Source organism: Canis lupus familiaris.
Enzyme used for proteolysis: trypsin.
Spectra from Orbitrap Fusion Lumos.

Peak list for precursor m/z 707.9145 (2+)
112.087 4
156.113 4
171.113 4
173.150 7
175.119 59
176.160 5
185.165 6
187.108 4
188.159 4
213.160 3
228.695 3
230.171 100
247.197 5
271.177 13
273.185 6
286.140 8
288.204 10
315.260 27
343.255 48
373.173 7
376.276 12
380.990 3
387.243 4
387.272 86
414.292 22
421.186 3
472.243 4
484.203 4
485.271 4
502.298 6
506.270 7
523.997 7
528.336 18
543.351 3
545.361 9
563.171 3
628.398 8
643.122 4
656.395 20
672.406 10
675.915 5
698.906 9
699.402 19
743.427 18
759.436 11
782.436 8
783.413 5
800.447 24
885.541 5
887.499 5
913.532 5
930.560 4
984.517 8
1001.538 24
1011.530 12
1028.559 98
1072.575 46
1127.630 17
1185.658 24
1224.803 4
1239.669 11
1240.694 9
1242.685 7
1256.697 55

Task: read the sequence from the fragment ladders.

At charge 2+, a precursor m/z of 707.9145 gives a neutral mass of 1413.814 Da.

The y-ion series, read from the C-terminus, with a start of 19.018 (water plus a proton):
y1 175.119: +156.101 = R
y2 288.204: +113.085 = L/I
y3 387.272: +99.068 = V
y4 502.298: +115.026 = D
y6 672.406: +170.108 = possibly A + V, or G + L/I (order not shown)
y7 759.436: +87.030 = S
y8 887.499: +128.063 = Q
y9 1001.538: +114.039 = N
y10 1072.575: +71.037 = A
Mass difference, last y ion to MH+: 342.25 = L/I with the terminal +229.16

In the b series, reading runs from the N-terminus and begins at a proton (1.007):
b1 343.255: +342.248 = L/I with the terminal +229.16
b2 414.292: +71.037 = A
b3 528.336: +114.044 = N
b4 656.395: +128.059 = Q
b5 743.427: +87.032 = S
b6 800.447: +57.020 = G
b7 913.532: +113.085 = L/I
b8 1028.559: +115.027 = D
b9 1127.630: +99.071 = V
Difference between MH+ less water and the last b ion: 269.18 = possibly L/I + R (order not shown)

We match the spectrum to (tmt)-LANQSGLDVIR, calculated mass 1413.814 Da. Telling L from I takes more than these masses.

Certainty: confident, 99%
Marked peaks: 112.09 Imm-R-NH3 | 171.11 internal GL | 175.12 y1+ | 185.17 internal VI-CO | 213.16 internal VI | 230.17 whole tag | 271.18 y2-NH3+ | 286.14 internal GLD | 288.20 y2+ | 315.26 a1+ | 343.26 b1+ | 373.17 internal SGLD | 387.27 y3+ | 414.29 b2+ | 485.27 y4-NH3+ | 502.30 y4+ | 528.34 b3+ | 628.40 a4+ | 656.40 b4+ | 672.41 y6+ | 698.91 p-H2O++ | 699.40 p-NH3++ | 743.43 b5+ | 759.44 y7+ | 782.44 b6-H2O+ | 800.45 b6+ | 885.54 a7+ | 887.50 y8+ | 913.53 b7+ | 984.52 y9-NH3+ | 1001.54 y9+ | 1011.53 b8-NH3+ | 1028.56 b8+ | 1072.58 y10+ | 1127.63 b9+